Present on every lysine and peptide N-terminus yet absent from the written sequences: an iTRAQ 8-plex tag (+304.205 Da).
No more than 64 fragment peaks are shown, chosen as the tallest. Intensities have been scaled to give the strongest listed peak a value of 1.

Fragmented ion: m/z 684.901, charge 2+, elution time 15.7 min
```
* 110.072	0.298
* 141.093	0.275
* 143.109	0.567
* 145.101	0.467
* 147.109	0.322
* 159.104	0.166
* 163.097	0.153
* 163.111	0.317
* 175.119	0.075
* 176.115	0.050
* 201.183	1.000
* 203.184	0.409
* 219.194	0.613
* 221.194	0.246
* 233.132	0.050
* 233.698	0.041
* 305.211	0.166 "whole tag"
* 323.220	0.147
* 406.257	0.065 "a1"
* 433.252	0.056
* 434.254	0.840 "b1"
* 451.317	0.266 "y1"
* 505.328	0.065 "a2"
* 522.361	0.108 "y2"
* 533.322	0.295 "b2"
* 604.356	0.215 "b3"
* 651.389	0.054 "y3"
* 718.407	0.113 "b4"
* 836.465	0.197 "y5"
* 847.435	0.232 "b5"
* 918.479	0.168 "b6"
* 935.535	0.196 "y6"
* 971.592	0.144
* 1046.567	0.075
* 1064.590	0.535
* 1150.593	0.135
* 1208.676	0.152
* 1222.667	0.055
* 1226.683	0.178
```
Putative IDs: {"EVANEAK": 0.99}
Chemical formula: C45[13C]14H101N15[15N]2O19 | Calculated monoisotopic mass: 1367.7870 Da | Share of listed intensity explained: 31% | Bond coverage: 6 of 6 | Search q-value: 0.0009 | Order taken from the database: none

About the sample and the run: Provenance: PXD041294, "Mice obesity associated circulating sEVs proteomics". Experimental condition: organism: Mus musculus; strain: C57BL/6; material: circulating small extracellular vesicles from blood; extract: ultracentrifugation-purified small extracellular vesicles, tryptic peptides; diet: control diet and high fat diet samples mixed (iTRAQ). enzyme=trypsin. Instrument = Q Exactive.